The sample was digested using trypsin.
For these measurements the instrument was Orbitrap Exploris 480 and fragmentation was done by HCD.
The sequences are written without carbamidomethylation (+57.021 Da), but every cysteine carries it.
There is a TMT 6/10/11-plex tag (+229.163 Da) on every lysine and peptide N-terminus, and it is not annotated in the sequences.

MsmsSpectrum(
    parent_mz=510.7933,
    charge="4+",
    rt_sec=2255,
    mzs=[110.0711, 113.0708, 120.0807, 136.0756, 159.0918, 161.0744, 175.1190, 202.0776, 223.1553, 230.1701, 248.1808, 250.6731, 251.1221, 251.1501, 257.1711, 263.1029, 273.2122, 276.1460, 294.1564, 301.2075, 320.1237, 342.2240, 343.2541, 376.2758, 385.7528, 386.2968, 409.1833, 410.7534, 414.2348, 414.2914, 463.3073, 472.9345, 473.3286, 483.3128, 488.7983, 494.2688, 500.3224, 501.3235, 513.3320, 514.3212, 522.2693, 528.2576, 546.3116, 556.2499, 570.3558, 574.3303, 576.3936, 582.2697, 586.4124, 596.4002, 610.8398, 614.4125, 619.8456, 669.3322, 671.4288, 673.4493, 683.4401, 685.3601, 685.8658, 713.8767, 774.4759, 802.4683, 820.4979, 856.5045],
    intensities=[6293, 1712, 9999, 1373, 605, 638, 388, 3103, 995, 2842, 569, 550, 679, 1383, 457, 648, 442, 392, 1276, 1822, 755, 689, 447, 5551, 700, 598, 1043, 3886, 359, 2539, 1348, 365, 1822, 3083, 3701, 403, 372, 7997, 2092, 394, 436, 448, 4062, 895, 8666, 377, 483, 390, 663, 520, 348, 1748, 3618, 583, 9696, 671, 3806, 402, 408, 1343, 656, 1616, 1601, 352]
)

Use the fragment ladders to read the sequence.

A neutral mass of 2039.144 Da follows from the precursor at m/z 510.7933 with charge 4+.

The y series goes from the C-terminus, and its starting value is water plus a proton (19.018):
y1 376.2758: +357.2580 = K(+229.16)
y2 513.3320: +137.0562 = H
y3 570.3558: +57.0238 = G
y4 683.4401: +113.0843 = L/I
y5 820.4979: +137.0578 = H
Interval from the last y ion to the full peptide (MH+): 1219.65 = residues not identified by this step

The b-ion series, read from the N-terminus, with a start of 1.007 (one proton):
b1 301.2075: +300.2002 = A with the terminal +229.16
b2 414.2914: +113.0839 = L/I
b3 501.3235: +87.0321 = S
b4 614.4125: +113.0890 = L/I
b5 671.4288: +57.0163 = G
b6 802.4683: +131.0395 = M

The complement of y 820.4979 lies 418.19 from b 802.4683: residues not identified by this step

From these steps alone: ALSLGM[gap 418.19]HLGHK. Leu and Ile weigh the same, so both are written L.

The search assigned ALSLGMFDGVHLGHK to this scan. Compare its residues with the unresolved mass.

418.19: FDGV, 418.185 by calculation
Total: 2039.139 Da calculated, 2039.144 Da from the precursor.

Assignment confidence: very high, 99%
Annotation: 120.08 is immonium F; 671.43 is b5; 570.36 is y3; 501.32 is b3; 110.07 is immonium H; 376.28 is y1; 546.31 is y8^2; 410.75 is y5^2; 683.44 is y4; 488.80 is y7^2; 619.85 is y9^2; 483.31 is b3-H2O; 230.17 is cleaved tag; 414.29 is b2; 513.33 is y2; 301.21 is b1; 473.33 is a3; 614.41 is b4; 802.47 is b6; 820.50 is y5; 251.15 is internal-HL; 713.88 is y11^2; 294.16 is internal-GVH; 409.18 is internal-DGVH; 223.16 is internal-HL-CO; 320.12 is internal-FDG; 342.22 is y4^2; 586.41 is a4; 774.48 is a6; 263.10 is internal-FD; 386.30 is a2; 596.40 is b4-H2O; 257.17 is y2^2; 273.21 is a1; 685.87 is y10^2 iso1; 685.36 is y10^2; 610.84 is y9-H2O^2